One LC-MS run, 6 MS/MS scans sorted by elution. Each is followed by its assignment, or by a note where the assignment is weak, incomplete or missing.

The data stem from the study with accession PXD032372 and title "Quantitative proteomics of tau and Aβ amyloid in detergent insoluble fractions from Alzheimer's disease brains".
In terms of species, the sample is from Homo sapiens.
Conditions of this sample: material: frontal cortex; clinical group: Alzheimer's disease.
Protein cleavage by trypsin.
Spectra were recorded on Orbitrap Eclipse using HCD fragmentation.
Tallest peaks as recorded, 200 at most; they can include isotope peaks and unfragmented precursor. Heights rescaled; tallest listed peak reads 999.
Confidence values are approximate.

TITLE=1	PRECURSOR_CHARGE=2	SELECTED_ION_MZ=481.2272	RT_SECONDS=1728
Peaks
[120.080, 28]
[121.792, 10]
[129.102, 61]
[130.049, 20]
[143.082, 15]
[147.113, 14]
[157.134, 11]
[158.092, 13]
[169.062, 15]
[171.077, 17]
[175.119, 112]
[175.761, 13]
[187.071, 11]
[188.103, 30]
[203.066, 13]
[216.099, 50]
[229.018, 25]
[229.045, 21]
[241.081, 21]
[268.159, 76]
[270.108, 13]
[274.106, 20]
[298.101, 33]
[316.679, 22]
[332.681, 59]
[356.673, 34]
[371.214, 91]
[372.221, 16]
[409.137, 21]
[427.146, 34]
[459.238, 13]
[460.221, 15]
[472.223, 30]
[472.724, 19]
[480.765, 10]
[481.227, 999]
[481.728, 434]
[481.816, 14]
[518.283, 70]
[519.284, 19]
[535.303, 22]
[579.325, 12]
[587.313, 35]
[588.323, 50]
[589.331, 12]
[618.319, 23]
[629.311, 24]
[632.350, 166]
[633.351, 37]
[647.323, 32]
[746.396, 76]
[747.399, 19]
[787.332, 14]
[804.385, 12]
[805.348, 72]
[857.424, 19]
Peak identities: 481.227 p 2+, 481.728 p 2+ isotope, 175.119 y1, 371.214 y3-NH3, 268.159 y4 2+, 518.283 y4-NH3, 332.681 y5 2+, 427.146 b4, 298.101 b3, 647.323 y5-NH3, 472.223 p-H2O 2+, 120.080 imm F, 535.303 y4, 409.137 b4-H2O, 519.284 y4-NH3 isotope, 472.724 p-H2O 2+ isotope, 372.221 y3-NH3 isotope, 169.062 b2, 787.332 b7, 158.092 y1-NH3, 270.108 a3, 187.071 int(GE)
Ranked matches:
* [-17.0265]-QGEEFGRR (confidence 55%)

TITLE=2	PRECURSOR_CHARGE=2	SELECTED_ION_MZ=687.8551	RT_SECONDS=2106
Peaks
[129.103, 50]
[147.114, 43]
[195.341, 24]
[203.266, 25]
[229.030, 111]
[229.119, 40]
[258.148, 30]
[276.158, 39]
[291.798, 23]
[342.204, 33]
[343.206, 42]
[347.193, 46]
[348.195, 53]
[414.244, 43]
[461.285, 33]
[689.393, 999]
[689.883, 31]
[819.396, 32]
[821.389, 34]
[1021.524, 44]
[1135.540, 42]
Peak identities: no assignments
Ranked matches: no reliable match

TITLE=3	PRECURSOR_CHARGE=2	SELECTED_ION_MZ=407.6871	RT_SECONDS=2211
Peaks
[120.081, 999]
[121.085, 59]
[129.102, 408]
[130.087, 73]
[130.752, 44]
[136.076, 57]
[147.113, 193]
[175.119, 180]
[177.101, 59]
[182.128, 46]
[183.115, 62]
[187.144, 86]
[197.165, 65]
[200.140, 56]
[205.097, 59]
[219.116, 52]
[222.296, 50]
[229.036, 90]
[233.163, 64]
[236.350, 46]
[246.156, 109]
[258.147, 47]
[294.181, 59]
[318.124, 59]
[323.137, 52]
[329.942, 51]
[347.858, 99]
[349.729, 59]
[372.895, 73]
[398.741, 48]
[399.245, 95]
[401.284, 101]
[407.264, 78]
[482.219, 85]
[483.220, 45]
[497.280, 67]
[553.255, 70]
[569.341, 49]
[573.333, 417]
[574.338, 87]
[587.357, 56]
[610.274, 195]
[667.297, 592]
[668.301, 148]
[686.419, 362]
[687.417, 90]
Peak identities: 120.081 imm F, 667.297 y6, 610.274 y5, 175.119 y1, 668.301 y6 isotope, 482.219 y3, 553.255 y4, 177.101 a2, 121.085 imm F isotope, 318.124 y2-NH3, 205.097 b2, 483.220 y3 isotope
Ranked matches:
* FGGAFC[+57.0215]R (confidence 85%)
Formula: C36H51N11O9S; Share of listed intensity explained: 43%

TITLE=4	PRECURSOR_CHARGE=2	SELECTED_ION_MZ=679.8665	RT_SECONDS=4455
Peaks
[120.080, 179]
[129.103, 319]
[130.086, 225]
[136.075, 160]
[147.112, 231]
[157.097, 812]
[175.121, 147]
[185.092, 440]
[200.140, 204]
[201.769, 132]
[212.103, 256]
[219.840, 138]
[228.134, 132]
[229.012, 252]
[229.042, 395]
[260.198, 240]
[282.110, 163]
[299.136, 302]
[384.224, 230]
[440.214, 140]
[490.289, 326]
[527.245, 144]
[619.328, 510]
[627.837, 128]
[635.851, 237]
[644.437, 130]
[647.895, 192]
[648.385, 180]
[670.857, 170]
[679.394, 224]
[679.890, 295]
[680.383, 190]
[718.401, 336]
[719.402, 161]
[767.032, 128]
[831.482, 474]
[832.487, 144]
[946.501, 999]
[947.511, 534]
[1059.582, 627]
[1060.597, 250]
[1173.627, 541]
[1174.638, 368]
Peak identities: no assignments
Ranked matches: no reliable match

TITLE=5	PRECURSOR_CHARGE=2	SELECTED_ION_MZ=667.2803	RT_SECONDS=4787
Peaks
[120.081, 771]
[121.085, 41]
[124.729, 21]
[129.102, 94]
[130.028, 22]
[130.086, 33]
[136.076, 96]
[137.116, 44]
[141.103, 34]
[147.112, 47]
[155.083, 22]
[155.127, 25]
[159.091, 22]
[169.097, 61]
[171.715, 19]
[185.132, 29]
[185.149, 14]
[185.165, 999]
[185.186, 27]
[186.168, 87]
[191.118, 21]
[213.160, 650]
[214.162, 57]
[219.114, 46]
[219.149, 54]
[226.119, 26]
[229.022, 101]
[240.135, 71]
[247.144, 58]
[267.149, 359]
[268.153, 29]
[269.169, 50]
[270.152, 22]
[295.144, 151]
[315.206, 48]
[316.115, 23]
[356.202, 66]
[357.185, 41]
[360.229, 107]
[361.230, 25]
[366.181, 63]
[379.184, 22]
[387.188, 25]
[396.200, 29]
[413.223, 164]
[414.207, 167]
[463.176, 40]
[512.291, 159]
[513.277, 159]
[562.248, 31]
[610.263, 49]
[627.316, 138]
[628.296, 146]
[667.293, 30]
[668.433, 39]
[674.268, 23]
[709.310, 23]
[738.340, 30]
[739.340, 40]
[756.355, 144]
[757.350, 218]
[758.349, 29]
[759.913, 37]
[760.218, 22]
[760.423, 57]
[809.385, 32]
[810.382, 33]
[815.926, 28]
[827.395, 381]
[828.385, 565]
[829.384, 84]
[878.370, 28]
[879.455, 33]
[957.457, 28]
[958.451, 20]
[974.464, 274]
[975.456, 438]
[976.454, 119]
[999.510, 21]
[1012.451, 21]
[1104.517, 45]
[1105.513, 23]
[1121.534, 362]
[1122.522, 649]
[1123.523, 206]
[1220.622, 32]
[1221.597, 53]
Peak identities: no assignments
Ranked matches: not identified

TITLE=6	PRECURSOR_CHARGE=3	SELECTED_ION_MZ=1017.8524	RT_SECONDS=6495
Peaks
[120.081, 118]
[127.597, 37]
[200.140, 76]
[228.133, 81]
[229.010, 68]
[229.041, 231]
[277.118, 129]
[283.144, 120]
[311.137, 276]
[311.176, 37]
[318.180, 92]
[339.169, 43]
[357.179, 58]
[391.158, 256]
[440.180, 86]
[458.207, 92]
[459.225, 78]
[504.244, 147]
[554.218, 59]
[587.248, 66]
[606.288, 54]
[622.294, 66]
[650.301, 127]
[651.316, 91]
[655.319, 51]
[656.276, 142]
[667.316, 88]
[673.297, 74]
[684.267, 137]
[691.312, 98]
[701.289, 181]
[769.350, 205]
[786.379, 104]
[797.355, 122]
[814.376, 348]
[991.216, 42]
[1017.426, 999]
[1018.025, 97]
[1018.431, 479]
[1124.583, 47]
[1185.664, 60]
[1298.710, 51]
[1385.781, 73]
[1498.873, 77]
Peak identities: no assignments
Ranked matches: no confident match